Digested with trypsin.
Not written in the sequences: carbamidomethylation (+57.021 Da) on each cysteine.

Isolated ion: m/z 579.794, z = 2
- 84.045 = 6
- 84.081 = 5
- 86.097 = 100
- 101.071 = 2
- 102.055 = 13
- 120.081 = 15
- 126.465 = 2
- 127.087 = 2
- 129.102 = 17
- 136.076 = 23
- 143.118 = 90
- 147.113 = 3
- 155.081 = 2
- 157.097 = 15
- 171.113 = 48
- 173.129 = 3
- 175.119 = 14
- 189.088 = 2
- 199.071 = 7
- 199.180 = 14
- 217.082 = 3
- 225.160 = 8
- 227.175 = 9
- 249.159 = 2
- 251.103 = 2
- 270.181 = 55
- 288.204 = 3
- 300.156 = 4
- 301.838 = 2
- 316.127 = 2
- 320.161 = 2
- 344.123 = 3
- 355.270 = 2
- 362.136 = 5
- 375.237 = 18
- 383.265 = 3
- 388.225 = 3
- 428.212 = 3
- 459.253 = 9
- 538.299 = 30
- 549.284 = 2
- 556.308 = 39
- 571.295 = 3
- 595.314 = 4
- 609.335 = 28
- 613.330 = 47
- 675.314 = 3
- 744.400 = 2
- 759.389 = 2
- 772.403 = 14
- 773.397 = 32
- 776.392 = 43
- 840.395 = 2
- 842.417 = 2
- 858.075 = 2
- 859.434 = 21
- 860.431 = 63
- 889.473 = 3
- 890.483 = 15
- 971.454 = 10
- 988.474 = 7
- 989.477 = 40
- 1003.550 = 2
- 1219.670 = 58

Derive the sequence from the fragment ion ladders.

Given a precursor m/z of 579.794 and a charge of 2+, the neutral mass equals 1157.573 Da.

The y ladder begins at 19.018 (water plus a proton) and is read from the C-terminus:
y1 175.119: +156.101 = R
y2 288.204: +113.085 = L/I
y3 375.237: +87.033 = S
y4 538.299: +163.062 = Y
y5 609.335: +71.036 = A
y6 772.403: +163.068 = Y
y7 859.434: +87.031 = S
y8 988.474: +129.040 = E
Going from the last y ion to the whole peptide (MH+): 170.11 = a gap that fits A + V, or G + L/I (order open)

The b-ion series, read from the N-terminus, with a start of 1.007 (one proton):
b2 171.113: +170.106 = a gap that fits A + V, or G + L/I (order open)
b3 300.156: +129.043 = E

Partial sequence: [gap 170.106]ESYAYSLR. Each L may be isoleucine.

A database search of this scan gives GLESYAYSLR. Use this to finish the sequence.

The gap of 170.106 is GL, calculated 170.106.
The peptide's calculated mass is 1157.572 Da.

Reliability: high
Fragment annotation: imm E-H2O (84.05), imm L/I (86.10), imm E (102.06), imm Y (136.08), a2 (143.12), b2 (171.11), y1 (175.12), int ES-CO (189.09), int ES-H2O (199.07), int ES (217.08), int SY (251.10), y2 (288.20), b3 (300.16), y3 (375.24), y4 (538.30), y5 (609.34), y6 (772.40), y7 (859.43), y8-NH3 (971.45), y8 (988.47)